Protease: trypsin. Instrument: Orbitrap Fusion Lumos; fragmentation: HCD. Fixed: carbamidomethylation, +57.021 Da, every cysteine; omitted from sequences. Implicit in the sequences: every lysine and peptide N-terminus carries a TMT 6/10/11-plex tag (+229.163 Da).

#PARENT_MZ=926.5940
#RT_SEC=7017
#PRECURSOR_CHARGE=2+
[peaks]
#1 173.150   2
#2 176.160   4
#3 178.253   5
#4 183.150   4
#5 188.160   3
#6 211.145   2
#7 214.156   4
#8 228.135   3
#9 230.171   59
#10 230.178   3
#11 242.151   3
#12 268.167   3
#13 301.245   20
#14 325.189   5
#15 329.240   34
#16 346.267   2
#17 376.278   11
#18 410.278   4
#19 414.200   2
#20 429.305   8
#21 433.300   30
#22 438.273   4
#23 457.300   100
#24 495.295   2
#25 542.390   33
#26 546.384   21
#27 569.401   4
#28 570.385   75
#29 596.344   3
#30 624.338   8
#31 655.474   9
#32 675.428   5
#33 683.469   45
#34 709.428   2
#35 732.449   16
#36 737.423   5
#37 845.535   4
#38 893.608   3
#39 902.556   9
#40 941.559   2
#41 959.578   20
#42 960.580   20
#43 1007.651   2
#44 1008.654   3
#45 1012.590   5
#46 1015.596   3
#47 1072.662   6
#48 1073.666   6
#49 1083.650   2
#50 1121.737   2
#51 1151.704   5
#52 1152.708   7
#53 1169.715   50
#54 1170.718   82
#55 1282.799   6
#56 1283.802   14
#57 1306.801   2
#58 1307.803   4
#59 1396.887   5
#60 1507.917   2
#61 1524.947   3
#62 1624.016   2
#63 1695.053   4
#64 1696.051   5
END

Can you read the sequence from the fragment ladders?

The 2+ precursor at m/z 926.5940 corresponds to a neutral mass of 1851.173 Da.

Reading the y ions from the C-terminus, with water plus a proton (19.018) as the start:
y1 376.278: +357.260 = K(+229.16)
y2 433.300: +57.022 = G
y3 546.384: +113.084 = L/I
y4 675.428: +129.044 = E
y5 732.449: +57.021 = G
y6 845.535: +113.086 = L/I
y7 902.556: +57.021 = G
y8 959.578: +57.022 = G
y9 1072.662: +113.084 = L/I
y10 1169.715: +97.053 = P
y11 1282.799: +113.084 = L/I
Last y ion to MH+: 569.38 = a gap, left open

b-ion ladder, read starting at the N-terminus, from a single proton (1.007):
b1 329.240: +328.233 = V with the terminal +229.16
b2 457.300: +128.060 = Q
b3 570.385: +113.085 = L/I
b4 683.469: +113.084 = L/I
b6 893.608: +210.139 = possibly L/I + P
b(n) 1007.651: +114.043 = a gap consistent with N, or G + G
b(n) 1306.801: +299.150 = possibly L/I + W
Last b ion to whole peptide (MH+, less water): 527.37 = a gap, left open

VQIIPLGGLGEIGK matches; calculated mass 1851.160 Da. The steps do not tell L from I, so the letters chosen there are not shown by the ladders.

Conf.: near certain
Peak identities:
376.278 y(1)+ +K
433.300 y(2)+ +G
546.384 y(3)+ +I
675.428 y(4)+ +E
732.449 y(5)+ +G
845.535 y(6)+ +L
902.556 y(7)+ +G
959.578 y(8)+ +G
1072.662 y(9)+ +L
1169.715 y(10)+ +P
1282.799 y(11)+ +I
329.240 b(1)+ +V
457.300 b(2)+ +Q
570.385 b(3)+ +I
683.469 b(4)+ +I
893.608 b(6)+ +PL
1007.651 b(8)+ +GG
1306.801 b(11)+ +LGE
941.559 y(8)-H2O+
1151.704 y(10)-H2O+
301.245 a(1)+
429.305 a(2)+
542.390 a(3)+
655.474 a(4)+
183.150 internal-IP-CO
211.145 internal-IP
214.156 internal-QI-CO
228.135 internal-LGG
242.151 internal-QI
268.167 internal-PLG
325.189 internal-PLGG
438.273 internal-PLGGL
495.295 internal-PLGGLG
230.171 tag ion
960.580 y(8)+ 13C
1073.666 y(9)+ 13C
1152.708 y(10)-H2O+ 13C